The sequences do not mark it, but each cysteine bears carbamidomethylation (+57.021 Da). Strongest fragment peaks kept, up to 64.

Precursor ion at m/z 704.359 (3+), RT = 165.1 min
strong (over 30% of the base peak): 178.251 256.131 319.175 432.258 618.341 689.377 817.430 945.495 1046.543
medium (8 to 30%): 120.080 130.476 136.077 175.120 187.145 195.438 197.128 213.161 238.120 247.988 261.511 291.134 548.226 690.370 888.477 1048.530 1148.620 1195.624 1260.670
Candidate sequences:
1. ATTIFDMATLTGAQAWLSGR (firm)
Modifications: none
Elemental formula: C93H147N25O29S
Protein: Leucine aminopeptidase 1 (lap-1, P34629)
Order taken from the database: A1-A8, T9-L10, S18-G19
Peak annotations:
ion	m/z
imm. F	120.080
y1	175.120
b3-18	256.131
y3	319.175
y4	432.258
y5	618.341
y6	689.377
y7	817.430
y8	888.477
y9	945.495
y10	1046.543
y12	1260.670

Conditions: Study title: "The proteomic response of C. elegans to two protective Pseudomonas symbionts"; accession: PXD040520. The sample analysed here came from Caenorhabditis elegans. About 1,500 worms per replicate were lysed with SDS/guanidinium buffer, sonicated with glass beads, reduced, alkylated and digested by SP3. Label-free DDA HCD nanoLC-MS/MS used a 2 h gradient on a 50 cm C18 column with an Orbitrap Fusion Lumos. Experimental condition: material: whole body; genotype: wild type; treatment: Pseudomonas lurida MYb11; time: 12 h post L4 (young adult); medium: peptone-free medium plates. For digestion, trypsin was used. Fragmentation by HCD; spectra measured on Orbitrap Fusion Lumos.